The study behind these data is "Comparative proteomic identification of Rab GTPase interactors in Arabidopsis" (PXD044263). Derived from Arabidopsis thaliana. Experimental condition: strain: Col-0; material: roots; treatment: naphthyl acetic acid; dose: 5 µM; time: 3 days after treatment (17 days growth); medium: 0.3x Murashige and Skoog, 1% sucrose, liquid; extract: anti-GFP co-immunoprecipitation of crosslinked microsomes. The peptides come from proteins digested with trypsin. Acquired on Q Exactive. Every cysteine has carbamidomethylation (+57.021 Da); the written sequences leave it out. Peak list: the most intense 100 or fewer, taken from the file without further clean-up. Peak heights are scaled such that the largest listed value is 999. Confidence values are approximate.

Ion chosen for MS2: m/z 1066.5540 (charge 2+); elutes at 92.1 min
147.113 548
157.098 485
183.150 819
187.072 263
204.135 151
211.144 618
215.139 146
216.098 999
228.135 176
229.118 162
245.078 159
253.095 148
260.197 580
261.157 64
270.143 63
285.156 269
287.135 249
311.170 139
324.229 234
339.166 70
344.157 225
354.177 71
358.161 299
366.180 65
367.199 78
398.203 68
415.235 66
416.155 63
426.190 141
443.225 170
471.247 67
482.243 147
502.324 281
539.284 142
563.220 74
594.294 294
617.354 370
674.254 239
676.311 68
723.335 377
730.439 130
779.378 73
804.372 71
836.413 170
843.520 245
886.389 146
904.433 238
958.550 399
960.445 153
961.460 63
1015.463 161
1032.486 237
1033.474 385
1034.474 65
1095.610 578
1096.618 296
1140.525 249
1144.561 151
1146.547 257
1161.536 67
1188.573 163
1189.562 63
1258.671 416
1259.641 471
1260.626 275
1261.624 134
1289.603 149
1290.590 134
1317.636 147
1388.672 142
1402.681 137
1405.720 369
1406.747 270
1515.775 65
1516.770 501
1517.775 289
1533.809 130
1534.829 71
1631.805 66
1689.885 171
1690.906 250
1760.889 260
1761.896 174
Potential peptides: {"GVSQAGVQFYHDLIDELIK": "very strong, 99%"}
Modifications: none | Backbone bonds with an ion: 12 of 18 | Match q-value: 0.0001 | Measured neutral mass: 2131.093 Da | Order not shown by the fragments: G1-V2, S3-A5, G6-V7, Q8-F9, E16-L17
Fragment assignments:
147.113  y(1)+
157.098  b(2)+
228.135  int. AGV
260.197  y(2)+
285.156  int. GVQ
287.135  int. SQA
344.157  int. SQAG
354.177  b(4)-H2O+
358.161  int. IDE
366.180  int. HDL
416.155  int. YHD
443.225  b(5)+
471.247  int. LIDE
482.243  b(6)-H2O+
502.324  y(4)+
617.354  y(5)+
730.439  y(6)+
843.520  y(7)+
958.550  y(8)+
1095.610  y(9)+
1096.618  y(9)+ isotope
1258.671  y(10)+
1289.603  b(12)+
1402.681  b(13)+
1515.775  b(14)+
1516.770  y(12)-NH3+
1517.775  y(12)-NH3+ isotope
1533.809  y(12)+
1689.885  y(14)+